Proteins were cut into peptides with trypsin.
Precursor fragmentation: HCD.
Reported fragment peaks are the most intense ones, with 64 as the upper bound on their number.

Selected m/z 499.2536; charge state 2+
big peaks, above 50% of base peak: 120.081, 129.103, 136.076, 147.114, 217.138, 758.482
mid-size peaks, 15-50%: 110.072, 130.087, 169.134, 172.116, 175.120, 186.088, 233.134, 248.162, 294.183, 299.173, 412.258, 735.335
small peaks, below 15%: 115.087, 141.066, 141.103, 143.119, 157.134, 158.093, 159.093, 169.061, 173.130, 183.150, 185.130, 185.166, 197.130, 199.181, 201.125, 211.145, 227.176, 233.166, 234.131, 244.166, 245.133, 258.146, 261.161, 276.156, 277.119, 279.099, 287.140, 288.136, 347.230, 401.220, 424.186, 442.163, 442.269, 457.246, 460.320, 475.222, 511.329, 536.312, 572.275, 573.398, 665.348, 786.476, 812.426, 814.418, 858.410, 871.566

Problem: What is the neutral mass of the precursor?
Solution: The expression (m/z − 1.00728) × 2 evaluates to 996.493 Da.

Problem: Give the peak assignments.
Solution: 120.081 [imm. F] | 147.114 [y1] | 129.103 [y1-H2O] | 130.087 [y1-NH3] | 186.088 [b2] | 536.312 [y4] | 169.061 [b2-NH3] | 258.146 [y2-H2O] | 812.426 [y6] | 276.156 [y2] | 665.348 [y5] | 424.186 [int(FEF)] | 158.093 [a2]

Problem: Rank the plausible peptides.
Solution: ANFEFLEK
Estimated confidence: almost certain
Also possible: none

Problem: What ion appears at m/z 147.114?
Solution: m/z 147.114 is labelled y1, which refers to the last residue (K), charge 1+.

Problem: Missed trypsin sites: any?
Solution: Zero missed sites.